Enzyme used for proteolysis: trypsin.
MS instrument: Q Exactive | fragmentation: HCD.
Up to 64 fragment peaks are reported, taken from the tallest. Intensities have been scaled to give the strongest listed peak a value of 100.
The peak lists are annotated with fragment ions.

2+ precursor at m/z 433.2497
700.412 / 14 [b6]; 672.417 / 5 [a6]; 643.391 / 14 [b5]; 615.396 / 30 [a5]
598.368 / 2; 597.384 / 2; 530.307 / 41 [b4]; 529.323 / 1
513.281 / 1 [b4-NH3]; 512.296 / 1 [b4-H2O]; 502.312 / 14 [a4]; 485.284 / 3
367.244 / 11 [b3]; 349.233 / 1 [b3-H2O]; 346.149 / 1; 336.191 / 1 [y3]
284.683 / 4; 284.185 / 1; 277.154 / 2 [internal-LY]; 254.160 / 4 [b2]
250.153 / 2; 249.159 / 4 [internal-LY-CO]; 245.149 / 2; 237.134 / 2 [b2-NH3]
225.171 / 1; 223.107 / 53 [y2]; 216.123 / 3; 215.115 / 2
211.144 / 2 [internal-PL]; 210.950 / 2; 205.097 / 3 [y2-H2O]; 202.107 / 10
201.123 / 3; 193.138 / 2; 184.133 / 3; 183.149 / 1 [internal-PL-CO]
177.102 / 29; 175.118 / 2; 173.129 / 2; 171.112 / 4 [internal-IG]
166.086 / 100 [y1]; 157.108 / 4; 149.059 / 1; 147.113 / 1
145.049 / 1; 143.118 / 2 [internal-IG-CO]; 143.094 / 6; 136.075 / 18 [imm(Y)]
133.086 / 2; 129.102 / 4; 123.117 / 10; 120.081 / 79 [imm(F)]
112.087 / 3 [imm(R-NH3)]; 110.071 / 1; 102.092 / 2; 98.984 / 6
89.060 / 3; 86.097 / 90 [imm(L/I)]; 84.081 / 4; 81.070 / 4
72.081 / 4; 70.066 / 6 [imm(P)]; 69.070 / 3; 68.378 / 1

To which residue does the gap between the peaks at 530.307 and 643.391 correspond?
The gap comes to 113.084. The residue that fits is leucine or isoleucine (L/I), residue mass 113.084.

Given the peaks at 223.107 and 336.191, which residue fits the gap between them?
Delta = 113.084; match: leucine or isoleucine (L/I) (residue mass 113.084).

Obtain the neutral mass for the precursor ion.
Neutral mass = 2 × (m/z − 1.00728) = 864.485 Da.

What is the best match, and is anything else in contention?
RPLYIGF
Est. probability: 0.95
Alternative assignments: n/a

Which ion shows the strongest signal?
What appears at m/z 166.086 is y1, namely the last residue (F), charge 1+.

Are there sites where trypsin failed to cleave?
There are none.

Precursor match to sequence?
The calculated value is m/z 433.2502, and the resulting error is -1.1 ppm.